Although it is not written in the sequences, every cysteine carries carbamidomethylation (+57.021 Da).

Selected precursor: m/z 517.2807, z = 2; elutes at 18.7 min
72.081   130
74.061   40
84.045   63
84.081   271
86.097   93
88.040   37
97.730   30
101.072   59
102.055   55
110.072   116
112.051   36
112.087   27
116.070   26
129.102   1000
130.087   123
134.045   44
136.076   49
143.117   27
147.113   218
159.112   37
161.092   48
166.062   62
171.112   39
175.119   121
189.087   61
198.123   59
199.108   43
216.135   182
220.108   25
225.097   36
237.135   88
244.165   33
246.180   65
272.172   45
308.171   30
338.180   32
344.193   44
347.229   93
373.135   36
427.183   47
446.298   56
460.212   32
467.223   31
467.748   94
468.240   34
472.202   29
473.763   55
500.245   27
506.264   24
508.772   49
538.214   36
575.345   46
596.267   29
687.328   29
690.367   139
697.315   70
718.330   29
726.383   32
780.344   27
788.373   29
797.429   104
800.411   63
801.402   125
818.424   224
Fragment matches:
- Imm-V, 72.081
- Imm-T, 74.061
- Imm-E-H2O, 84.045
- Imm-K-NH3, 84.081
- Imm-D, 88.040
- Imm-Q, 101.072
- Imm-E, 102.055
- y1-H2O, 129.102
- y1-NH3, 130.087
- y1, 147.113
- b2-H2O, 198.123
- b2-NH3, 199.108
- b2, 216.135
- y2, 246.180
- b3, 344.193
- y3, 347.229
- QDE internal, 373.135
- y4, 446.298
- QDEV internal, 472.202
- y8^2+, 473.763
- parent-NH3^2+, 508.772
- y5, 575.345
- b6, 687.328
- y6, 690.367
- b7, 788.373
- y7-H2O, 800.411
- y7-NH3, 801.402
- y7, 818.424
Ranking:
  SKQDEVTVK [99%]
PTMs: none; Elemental formula: C43H76N12O17; Backbone bonds with an ion: 8 of 8; From protein: Monocarboxylate transporter 2 (Slc16a7, O70451); Position in protein: 459-467; Observed mass: 1032.547 Da; Order taken from the database: none

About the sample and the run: Sampled organism(s): Mus musculus. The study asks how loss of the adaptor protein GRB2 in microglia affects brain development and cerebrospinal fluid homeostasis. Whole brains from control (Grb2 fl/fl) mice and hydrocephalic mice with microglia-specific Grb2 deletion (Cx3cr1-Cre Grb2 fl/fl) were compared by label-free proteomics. Digested with trypsin. Recorded with HCD fragmentation (instrument: Q Exactive Plus).